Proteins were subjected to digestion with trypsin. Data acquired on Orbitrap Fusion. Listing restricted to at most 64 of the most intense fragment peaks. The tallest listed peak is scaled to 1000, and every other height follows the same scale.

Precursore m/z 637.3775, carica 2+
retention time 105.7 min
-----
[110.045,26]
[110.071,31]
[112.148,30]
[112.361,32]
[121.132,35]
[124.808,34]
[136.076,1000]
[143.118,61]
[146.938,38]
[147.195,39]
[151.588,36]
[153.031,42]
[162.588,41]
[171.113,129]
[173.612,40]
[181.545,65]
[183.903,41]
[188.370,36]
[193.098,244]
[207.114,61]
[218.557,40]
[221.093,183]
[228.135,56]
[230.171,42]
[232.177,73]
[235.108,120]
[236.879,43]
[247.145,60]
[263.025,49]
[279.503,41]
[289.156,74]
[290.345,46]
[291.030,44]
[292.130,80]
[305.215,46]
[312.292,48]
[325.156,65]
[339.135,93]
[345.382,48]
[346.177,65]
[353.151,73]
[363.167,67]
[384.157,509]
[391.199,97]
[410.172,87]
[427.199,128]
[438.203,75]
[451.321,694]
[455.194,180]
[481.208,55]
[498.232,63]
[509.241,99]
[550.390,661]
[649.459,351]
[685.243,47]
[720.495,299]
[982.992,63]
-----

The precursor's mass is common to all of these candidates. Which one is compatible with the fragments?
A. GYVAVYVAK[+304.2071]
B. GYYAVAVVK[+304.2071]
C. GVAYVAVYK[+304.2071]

The peptide is GYYAVAVVK[+304.2071] (B).

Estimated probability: 0.99
Peak identities: 451.321 y1+ +K[+304.2071]; 550.390 y2+ +V; 649.459 y3+ +V; 720.495 y4+ +A; 221.093 b2+ +GY; 384.157 b3+ +Y; 455.194 b4+ +A; 193.098 a2+; 427.199 a4+; 143.118 AV-CO internal; 171.113 AV internal; 207.114 YA-CO internal; 235.108 YA internal; 136.076 imm Y; 305.215 cleaved tag